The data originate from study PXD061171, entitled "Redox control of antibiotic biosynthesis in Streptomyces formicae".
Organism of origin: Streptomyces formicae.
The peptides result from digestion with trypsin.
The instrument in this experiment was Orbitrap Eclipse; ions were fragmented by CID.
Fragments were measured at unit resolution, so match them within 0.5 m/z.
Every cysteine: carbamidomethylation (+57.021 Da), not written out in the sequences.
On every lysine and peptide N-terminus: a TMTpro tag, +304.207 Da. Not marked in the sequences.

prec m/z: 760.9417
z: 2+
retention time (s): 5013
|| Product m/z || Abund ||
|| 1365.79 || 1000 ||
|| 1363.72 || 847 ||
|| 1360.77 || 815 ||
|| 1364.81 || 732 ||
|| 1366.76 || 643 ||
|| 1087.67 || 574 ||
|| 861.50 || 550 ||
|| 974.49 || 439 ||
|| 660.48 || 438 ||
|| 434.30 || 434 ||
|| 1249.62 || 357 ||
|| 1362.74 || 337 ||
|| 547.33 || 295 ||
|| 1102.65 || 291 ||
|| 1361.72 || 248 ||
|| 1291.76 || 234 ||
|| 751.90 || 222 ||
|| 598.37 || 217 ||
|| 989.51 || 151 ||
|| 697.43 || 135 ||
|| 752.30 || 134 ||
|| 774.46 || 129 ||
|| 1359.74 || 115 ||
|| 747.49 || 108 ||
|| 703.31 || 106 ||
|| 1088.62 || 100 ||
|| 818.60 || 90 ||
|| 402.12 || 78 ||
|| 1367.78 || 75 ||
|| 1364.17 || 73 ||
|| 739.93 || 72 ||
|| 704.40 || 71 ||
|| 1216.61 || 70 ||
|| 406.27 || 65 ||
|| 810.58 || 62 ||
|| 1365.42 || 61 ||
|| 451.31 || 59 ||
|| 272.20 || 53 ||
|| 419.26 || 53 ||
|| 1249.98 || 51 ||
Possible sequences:
1. ELLSAGGGIFPR - 99%
Chemical formula: C63[13C]7H114N16[15N]2O19 | Precursor mass error: +0.3 ppm | Intensity explained: 43% | Bond coverage: 8 of 11 | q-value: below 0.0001 | From protein: NAD-specific glutamate dehydrogenase, large form (KY5_3163c, A0A291Q8Z4) | Protein positions: 1078-1089 | Taxon: Streptomyces formicae | Neutral mass: 1519.869 Da | Residues whose order the peaks leave open: P11-R12
Ions assigned:
  272.20 y2
  402.12 y3-NH3
  406.27 a1
  419.26 y3
  434.30 b1
  547.33 b2
  660.48 b3
  703.31 y7
  747.49 b4
  751.90 parent-H2O++
  774.46 y8
  818.60 b5
  861.50 y9
  974.49 y10
  989.51 b8
  1087.67 y11
  1088.62 y11 isotope
  1102.65 b9
  1249.62 b10